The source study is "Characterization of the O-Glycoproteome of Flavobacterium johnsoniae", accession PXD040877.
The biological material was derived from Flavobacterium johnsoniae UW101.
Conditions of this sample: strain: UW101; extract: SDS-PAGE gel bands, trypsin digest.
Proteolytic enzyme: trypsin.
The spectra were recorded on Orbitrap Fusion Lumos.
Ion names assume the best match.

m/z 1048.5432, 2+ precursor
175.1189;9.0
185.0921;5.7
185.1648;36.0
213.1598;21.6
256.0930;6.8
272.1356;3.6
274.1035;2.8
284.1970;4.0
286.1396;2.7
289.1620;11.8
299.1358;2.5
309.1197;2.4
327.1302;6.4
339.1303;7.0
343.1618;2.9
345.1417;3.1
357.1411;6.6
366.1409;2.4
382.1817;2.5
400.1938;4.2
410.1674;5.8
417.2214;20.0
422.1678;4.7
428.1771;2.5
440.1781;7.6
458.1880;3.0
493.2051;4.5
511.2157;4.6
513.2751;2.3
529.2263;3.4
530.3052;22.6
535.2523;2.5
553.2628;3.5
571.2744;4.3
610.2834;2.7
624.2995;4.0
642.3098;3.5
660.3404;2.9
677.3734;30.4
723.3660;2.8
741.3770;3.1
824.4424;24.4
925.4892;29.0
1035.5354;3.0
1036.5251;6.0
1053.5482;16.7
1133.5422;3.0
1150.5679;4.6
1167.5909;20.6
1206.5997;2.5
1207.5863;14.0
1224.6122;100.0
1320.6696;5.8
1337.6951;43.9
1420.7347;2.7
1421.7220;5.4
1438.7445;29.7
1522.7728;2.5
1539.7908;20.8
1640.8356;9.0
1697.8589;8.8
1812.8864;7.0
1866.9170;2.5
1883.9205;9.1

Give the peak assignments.
175.1189 y1; 289.1620 y2; 417.2214 y3; 530.3052 y4; 677.3734 y5; 824.4424 y6; 925.4892 y7; 1053.5482 y8; 1167.5909 y9; 1224.6122 y10; 1337.6951 y11; 1438.7445 y12; 1539.7908 y13; 1640.8356 y14; 1697.8589 y15; 1812.8864 y16; 1883.9205 y17; 213.1598 b2; 284.1970 b3; 272.1356 y2-NH3; 400.1938 y3-NH3; 513.2751 y4-NH3; 660.3404 y5-NH3; 1035.5354 y8-H2O; 1036.5251 y8-NH3; 1150.5679 y9-NH3; 1206.5997 y10-H2O; 1207.5863 y10-NH3; 1320.6696 y11-NH3; 1420.7347 y12-H2O; 1421.7220 y12-NH3; 1522.7728 y13-NH3; 741.3770 b8-H2O; 185.1648 a2; 256.0930 int(N(deam)GT-H2O); 274.1035 int(N(deam)GT); 345.1417 int(AN(deam)GT)

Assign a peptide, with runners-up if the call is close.
VIAN(deam)GTTTLGNQTFFLQNR, 0.99

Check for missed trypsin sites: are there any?
No site was missed.